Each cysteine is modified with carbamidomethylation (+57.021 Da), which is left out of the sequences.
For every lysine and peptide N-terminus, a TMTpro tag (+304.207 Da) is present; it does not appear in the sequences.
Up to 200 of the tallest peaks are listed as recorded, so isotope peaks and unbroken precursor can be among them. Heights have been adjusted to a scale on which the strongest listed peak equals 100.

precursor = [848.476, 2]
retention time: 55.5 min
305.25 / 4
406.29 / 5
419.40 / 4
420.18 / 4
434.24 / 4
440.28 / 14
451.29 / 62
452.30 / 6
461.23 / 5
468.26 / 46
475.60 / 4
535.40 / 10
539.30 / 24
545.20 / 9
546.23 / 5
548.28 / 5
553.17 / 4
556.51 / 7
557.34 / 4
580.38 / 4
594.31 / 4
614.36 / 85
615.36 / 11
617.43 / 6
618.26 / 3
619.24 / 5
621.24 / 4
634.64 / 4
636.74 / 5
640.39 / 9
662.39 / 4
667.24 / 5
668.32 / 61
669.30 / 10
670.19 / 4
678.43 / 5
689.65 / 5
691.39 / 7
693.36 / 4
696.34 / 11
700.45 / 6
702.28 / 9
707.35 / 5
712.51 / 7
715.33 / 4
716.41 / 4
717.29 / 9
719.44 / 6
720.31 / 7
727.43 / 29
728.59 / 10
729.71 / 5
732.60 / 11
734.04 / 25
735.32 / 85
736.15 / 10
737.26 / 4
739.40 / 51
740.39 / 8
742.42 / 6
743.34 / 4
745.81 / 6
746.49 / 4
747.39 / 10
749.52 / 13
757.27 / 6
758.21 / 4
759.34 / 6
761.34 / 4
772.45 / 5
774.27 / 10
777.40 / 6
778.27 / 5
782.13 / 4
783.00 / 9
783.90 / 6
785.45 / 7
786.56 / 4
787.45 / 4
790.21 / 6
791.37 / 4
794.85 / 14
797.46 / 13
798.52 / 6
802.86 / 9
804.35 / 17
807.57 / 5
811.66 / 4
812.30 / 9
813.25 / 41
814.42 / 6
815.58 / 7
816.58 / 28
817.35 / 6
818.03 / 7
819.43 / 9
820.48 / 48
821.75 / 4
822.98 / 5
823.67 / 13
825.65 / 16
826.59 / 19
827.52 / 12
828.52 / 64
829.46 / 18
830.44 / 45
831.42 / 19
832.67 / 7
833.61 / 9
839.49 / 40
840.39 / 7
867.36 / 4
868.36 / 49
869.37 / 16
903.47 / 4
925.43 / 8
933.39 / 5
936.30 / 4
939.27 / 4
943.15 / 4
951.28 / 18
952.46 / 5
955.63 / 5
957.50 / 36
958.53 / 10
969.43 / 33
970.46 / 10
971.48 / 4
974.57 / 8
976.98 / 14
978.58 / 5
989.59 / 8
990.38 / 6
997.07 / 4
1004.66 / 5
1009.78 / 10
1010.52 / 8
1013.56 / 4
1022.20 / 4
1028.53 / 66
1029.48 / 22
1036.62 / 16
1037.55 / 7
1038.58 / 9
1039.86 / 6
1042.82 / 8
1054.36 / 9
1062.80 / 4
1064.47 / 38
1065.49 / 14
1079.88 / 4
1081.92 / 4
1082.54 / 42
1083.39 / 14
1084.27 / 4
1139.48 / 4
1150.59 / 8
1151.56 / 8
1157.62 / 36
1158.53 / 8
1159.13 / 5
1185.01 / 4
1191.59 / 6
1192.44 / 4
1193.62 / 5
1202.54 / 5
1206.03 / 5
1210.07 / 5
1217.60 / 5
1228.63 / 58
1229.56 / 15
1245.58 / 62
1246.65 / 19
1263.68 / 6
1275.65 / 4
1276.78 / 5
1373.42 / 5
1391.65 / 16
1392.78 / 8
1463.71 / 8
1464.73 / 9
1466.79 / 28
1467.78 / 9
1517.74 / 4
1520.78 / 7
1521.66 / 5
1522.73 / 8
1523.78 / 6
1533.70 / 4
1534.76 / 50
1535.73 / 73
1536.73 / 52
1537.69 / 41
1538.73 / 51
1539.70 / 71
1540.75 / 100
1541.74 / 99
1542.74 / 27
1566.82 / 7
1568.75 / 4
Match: YAEAETLYK
Confidence in the match: almost certain
Modifications: only the fixed ones
Chemical formula: C66[13C]14H124N12[15N]4O23
Calculated mass: 1694.9376 Da
Intensity explained: 36%
From protein: Kinesin light chain 4 (KLC4, Q9NSK0)
Protein's organism: Homo sapiens
Measured neutral mass: 1694.937 Da
Order taken from the database: none
Explained peaks:
m/z 434.24: y1-NH3
m/z 440.28: a1
m/z 451.29: y1
m/z 452.30: y1 M+1
m/z 468.26: b1
m/z 539.30: b2
m/z 614.36: y2
m/z 615.36: y2 M+1
m/z 640.39: a3
m/z 668.32: b3
m/z 669.30: b3 M+1
m/z 727.43: y3
m/z 728.59: y3 M+1
m/z 739.40: b4
m/z 740.39: b4 M+1
m/z 828.52: y4
m/z 829.46: y4 M+1
m/z 839.49: precursor-H2O++
m/z 868.36: b5
m/z 869.37: b5 M+1
m/z 957.50: y5
m/z 958.53: y5 M+1
m/z 969.43: b6
m/z 970.46: b6 M+1
m/z 1010.52: y6-H2O
m/z 1028.53: y6
m/z 1029.48: y6 M+1
m/z 1082.54: b7
m/z 1083.39: b7 M+1
m/z 1157.62: y7
m/z 1158.53: y7 M+1
m/z 1228.63: y8
m/z 1229.56: y8 M+1
m/z 1245.58: b8
m/z 1246.65: b8 M+1

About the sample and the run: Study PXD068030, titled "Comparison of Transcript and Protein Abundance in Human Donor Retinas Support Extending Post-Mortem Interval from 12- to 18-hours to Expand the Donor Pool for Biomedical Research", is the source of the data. Species of origin: Homo sapiens. Experimental condition: material: retina (macular punch inferior to fovea); mixed in multiplex: post-mortem interval 12 h and 18 h, 7 donors; fraction: high pH fraction 23% acetonitrile. The peptides result from digestion with trypsin. MS2 spectra: CID, acquired on Orbitrap Eclipse. Fragments were measured at unit resolution, so match them within 0.5 m/z.